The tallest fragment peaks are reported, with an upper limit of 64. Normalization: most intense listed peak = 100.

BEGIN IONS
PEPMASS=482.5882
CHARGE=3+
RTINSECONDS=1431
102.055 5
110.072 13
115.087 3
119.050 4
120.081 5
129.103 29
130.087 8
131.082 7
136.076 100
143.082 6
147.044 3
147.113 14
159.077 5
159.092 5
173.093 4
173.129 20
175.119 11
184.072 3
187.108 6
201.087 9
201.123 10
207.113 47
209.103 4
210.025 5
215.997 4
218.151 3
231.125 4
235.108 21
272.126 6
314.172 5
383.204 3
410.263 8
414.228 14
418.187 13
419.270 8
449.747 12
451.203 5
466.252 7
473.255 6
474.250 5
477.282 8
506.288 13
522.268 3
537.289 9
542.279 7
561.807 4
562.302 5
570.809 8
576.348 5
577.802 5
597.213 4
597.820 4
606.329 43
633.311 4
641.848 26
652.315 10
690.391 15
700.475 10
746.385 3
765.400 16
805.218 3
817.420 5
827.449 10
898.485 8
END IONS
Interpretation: YAAEIAHNVSSRK
Certainty: 0.99
Could also be: none
PTMs: none | Elemental formula: C62H100N20O20 | Calculated mass: 1444.7423 Da | Error: +0.3 ppm | Explained intensity: 67% | Bond coverage: 10 of 12 | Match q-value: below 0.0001 | Precursor neutral mass: 1444.743 Da | Stretches of unproven order: S10-R12
Matched peaks: Imm-E = 102.055, Imm-H = 110.072, AA-CO internal = 115.087, y1-H2O = 129.103, y1-NH3 = 130.087, Imm-Y = 136.076, AA internal = 143.082, y1 = 147.113, AE-CO internal = 173.093, VS internal = 187.108, AE internal = 201.087, a2 = 207.113, AH internal = 209.103, b2 = 235.108, AAE internal = 272.126, AEI internal = 314.172, y7++ = 414.228, y8++ = 449.747, y4 = 477.282, y9++ = 506.288, y10-H2O++ = 561.807, y10-NH3++ = 562.302, y10++ = 570.809, y5 = 576.348, y11-NH3++ = 597.820, y11++ = 606.329, y12++ = 641.848, y6 = 690.391, y7 = 827.449, y8 = 898.485

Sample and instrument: The sample comes from Ectocarpus siliculosus. Protease used: trypsin. MS instrument: Q Exactive HF-X | fragmentation: HCD.